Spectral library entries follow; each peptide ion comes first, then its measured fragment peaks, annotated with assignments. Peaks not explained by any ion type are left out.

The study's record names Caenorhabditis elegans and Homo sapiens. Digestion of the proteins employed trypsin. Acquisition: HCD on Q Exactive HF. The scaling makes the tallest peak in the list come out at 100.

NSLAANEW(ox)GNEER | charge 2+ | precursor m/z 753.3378
(157.134,11%) [internal LA-CO]  (173.129,15%) [internal SL-CO]  (174.088,44%) [a_2+]  (175.119,53%) [y_1+]  (184.072,21%) [b_2-H2O+]  (185.129,20%) [internal LA]  (186.087,13%) [internal AN]  (201.124,25%) [internal SL]
(202.082,91%) [b_2+]  (244.093,16%) [internal NE]  (272.162,10%) [internal SLA]  (287.171,18%) [a_3+]  (297.156,45%) [b_3-H2O+]  (298.137,23%) [b_3-NH3+]  (304.161,39%) [y_2+]  (315.166,100%) [b_3+]
(386.207,26%) [b_4+]  (433.205,11%) [y_3+]  (604.270,62%) [y_5+]  (788.330,38%) [y_6-H2O+]  (806.345,44%) [y_6+]  (935.387,24%) [y_7+]  (1049.430,55%) [y_8+]  (1120.466,80%) [y_9+]
(1191.505,83%) [y_10+]  (1304.595,14%) [y_11+]
Estimated confidence: 90%

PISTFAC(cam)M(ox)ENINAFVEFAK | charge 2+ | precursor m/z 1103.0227
(183.149,100%) [a_2+]  (201.124,15%) [y_2-NH3+]  (211.144,50%) [b_2+]  (218.150,27%) [y_2+]  (219.112,8%) [internal FA]  (228.135,8%) [internal NI]  (229.117,12%) [internal VE]  (249.124,8%) [internal TF]
(280.165,18%) [b_3-H2O+]  (298.176,37%) [b_3+]  (318.145,17%) [internal STF-H2O]  (336.156,9%) [internal STF]  (365.219,37%) [y_3+]  (381.213,30%) [b_4-H2O+]  (399.225,18%) [b_4+]  (407.193,9%) [internal STFA]
(476.255,12%) [y_4-H2O+]  (494.262,40%) [y_4+]  (518.297,16%) [a_5+]  (528.284,13%) [b_5-H2O+]  (546.295,9%) [b_5+]  (593.332,25%) [y_5+]  (617.333,9%) [b_6+]  (740.401,22%) [y_6+]
(811.438,15%) [y_7+]  (925.481,29%) [y_8+]  (1038.564,11%) [y_9+]  (1152.610,12%) [y_10+]  (1281.649,14%) [y_11+]  (1364.682,11%) [y_12-CH4SO+]  (1524.720,17%) [y_13-CH4SO+]  (1595.753,14%) [y_14-CH4SO+]
(1659.760,10%) [y_14+]
Estimated confidence: 99%

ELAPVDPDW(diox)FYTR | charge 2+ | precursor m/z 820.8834
(120.081,65%) [Imm-F]  (136.076,16%) [Imm-Y]  (169.098,15%) [internal AP]  (169.134,61%) [internal PV-CO]  (175.119,24%) [y_1+]  (197.129,36%) [internal PV]  (215.139,45%) [a_2+]  (243.134,31%) [b_2+]
(312.155,56%) [internal PVD]  (383.193,9%) [internal APVD]  (586.300,20%) [y_4+]  (664.302,10%) [y_10++]  (804.370,28%) [y_5+]  (998.436,8%) [y_7-H2O+]  (1016.448,100%) [y_7+]  (1131.475,31%) [y_8+]
(1230.546,10%) [y_9+]  (1327.592,23%) [y_10+]
Estimated confidence: 90%

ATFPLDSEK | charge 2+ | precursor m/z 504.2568
(70.066,40%) [Imm-P]  (74.061,10%) [Imm-T]  (84.045,21%) [Imm-E-H2O]  (84.081,35%) [Imm-K-NH3]  (86.097,98%) [Imm-L/I]  (88.040,13%) [Imm-D]  (102.056,21%) [Imm-E]  (120.081,100%) [Imm-F]
(129.102,46%) [y_1-H2O+]  (130.086,21%) [y_1-NH3+]  (145.097,15%) [a_2+]  (147.113,43%) [y_1+]  (155.081,13%) [b_2-H2O+]  (173.093,17%) [b_2+]  (183.149,9%) [internal PL-CO]  (211.145,8%) [internal PL]
(344.679,18%) [y_6++]  (363.187,9%) [y_3+]  (478.216,7%) [y_4+]  (688.352,27%) [y_6+]
Estimated confidence: 99%